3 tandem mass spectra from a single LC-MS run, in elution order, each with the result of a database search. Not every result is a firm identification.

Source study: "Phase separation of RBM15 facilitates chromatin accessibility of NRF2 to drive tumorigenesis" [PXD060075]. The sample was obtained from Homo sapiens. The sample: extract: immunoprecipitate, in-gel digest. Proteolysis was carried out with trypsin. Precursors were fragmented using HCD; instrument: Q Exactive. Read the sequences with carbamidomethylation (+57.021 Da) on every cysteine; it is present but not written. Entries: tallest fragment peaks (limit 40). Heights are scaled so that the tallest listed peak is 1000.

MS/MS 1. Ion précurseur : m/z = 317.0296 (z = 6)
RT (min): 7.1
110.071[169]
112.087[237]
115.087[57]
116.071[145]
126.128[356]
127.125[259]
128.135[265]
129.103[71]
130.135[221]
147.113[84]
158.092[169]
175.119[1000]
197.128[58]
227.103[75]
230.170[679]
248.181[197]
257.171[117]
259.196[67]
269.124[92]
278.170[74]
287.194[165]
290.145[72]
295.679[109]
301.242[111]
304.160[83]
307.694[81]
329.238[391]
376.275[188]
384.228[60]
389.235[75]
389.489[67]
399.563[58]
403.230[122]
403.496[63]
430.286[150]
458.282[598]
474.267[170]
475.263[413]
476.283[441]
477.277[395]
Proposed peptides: no confident match

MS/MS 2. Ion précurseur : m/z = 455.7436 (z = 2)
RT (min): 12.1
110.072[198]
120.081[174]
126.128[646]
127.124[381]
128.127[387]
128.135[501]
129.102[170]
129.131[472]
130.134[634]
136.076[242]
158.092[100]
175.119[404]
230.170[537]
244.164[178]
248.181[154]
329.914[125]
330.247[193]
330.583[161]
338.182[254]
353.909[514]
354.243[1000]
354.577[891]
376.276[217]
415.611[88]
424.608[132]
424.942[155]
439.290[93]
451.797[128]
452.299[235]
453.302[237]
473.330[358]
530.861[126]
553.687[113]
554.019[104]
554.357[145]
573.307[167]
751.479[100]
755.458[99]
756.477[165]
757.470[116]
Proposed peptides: none found

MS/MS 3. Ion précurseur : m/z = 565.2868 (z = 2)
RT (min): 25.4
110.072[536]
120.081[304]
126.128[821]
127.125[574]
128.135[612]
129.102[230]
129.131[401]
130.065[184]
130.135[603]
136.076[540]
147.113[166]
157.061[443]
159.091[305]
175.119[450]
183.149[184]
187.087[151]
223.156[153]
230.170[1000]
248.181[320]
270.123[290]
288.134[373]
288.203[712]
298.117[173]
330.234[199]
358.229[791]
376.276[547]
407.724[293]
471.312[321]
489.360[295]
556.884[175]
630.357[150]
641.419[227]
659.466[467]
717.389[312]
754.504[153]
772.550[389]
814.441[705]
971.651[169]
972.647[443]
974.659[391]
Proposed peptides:
- EWPSNLDLR: 99%
Mods: none | Formula: C50H76N14O16 | Calculated mass: 1128.5564 Da | Precursor mass error: +2.4 ppm | Bond coverage: 5 of 8 | Source protein: Carbamoyl-phosphate synthase [ammonia], mitochondrial (CPS1, P31327) | Species: Homo sapiens | Residues whose order the peaks leave open: E1-W2, N5-D7
Fragment ions: 159.091 imm(W), 175.119 y1, 288.134 a2, 288.203 y2, 298.117 b2-18, 407.724 y7(2+), 630.357 y5, 717.389 y6, 814.441 y7